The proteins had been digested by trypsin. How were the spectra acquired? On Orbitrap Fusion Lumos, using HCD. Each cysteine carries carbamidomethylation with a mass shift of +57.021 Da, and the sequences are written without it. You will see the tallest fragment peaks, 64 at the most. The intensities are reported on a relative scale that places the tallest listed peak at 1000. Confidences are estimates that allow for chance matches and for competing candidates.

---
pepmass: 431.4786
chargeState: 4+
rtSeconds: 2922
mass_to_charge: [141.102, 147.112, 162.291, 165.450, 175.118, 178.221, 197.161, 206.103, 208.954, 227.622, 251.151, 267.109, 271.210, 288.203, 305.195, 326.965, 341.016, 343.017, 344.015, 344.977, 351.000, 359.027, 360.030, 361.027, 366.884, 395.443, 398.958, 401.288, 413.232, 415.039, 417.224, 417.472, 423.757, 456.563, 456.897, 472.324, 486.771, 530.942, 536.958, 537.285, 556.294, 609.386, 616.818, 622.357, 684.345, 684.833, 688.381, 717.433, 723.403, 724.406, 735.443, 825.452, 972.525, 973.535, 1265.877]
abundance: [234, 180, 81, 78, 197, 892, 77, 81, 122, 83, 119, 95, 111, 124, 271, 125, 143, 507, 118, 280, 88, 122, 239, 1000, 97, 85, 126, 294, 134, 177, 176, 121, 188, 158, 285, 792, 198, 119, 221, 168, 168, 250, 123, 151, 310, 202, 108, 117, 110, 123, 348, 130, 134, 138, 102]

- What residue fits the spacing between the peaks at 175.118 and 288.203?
  The peaks are 113.085 apart, matching leucine or isoleucine (L/I) with residue mass 113.084.

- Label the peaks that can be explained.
  175.118,y1
288.203,y2
401.288,y3
472.324,y4
609.386,y5
305.195,y5^2+
825.452,y7
413.232,y7^2+
972.525,y8
486.771,y8^2+
684.345,y11^2+
456.563,y11^3+
973.535,y8 iso1

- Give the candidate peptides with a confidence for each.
  K(gg)IHEEFSEHALLR, 99%

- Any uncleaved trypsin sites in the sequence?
  Count: 0.

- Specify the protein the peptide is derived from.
  Exosome complex exonuclease RRP44 (DIS3, Q9Y2L1), residues 677 to 689.

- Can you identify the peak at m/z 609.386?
  m/z 609.386 is y5: the last 5 residues (HALLR), charge 1+.